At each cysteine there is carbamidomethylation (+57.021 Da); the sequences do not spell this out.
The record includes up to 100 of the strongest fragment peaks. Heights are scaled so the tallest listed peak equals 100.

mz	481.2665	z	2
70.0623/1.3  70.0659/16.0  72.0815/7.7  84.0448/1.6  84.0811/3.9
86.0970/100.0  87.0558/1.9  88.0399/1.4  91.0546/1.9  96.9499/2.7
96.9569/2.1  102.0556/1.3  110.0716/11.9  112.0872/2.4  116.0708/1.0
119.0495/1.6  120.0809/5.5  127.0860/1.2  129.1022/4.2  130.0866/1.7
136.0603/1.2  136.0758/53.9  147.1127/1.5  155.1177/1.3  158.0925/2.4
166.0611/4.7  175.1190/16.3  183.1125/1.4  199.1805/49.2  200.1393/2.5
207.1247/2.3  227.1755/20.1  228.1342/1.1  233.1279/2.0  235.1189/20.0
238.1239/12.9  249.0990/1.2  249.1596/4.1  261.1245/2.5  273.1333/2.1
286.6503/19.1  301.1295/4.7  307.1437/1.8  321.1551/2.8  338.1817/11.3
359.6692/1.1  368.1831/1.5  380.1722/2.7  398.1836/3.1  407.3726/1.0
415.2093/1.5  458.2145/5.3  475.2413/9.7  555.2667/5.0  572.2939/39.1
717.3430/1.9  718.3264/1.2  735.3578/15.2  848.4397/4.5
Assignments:
* 70.0659 = Imm-P
* 86.0970 = Imm-L/I
* 110.0716 = Imm-H
* 112.0872 = Imm-R-NH3
* 136.0758 = Imm-Y
* 158.0925 = y1-NH3
* 175.1190 = y1
* 199.1805 = a2
* 207.1247 = int(PH-CO)
* 227.1755 = b2
* 233.1279 = int(YP-CO)
* 235.1189 = int(PH)
* 261.1245 = int(YP)
* 273.1333 = int(HY-CO)
* 286.6503 = y4++
* 301.1295 = int(HY)
* 321.1551 = y2-NH3
* 338.1817 = y2
* 359.6692 = y5-NH3++
* 368.1831 = y5++
* 398.1836 = int(YPH)
* 458.2145 = y3-NH3
* 475.2413 = y3
* 555.2667 = y4-NH3
* 572.2939 = y4
* 718.3264 = y5-NH3
* 735.3578 = y5
* 848.4397 = y6
Potential peptides:
* LLYPHYR (very strong)
PTMs: none | Elemental formula: C47H68N12O10 | Theoretical neutral mass: 960.5181 Da | Error: +0.3 ppm | Share of listed intensity explained: 84% | Bond coverage: 6 of 6 | Order not fixed by the main ion series: none

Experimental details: Digested with trypsin. Tandem mass spectra were obtained by HCD.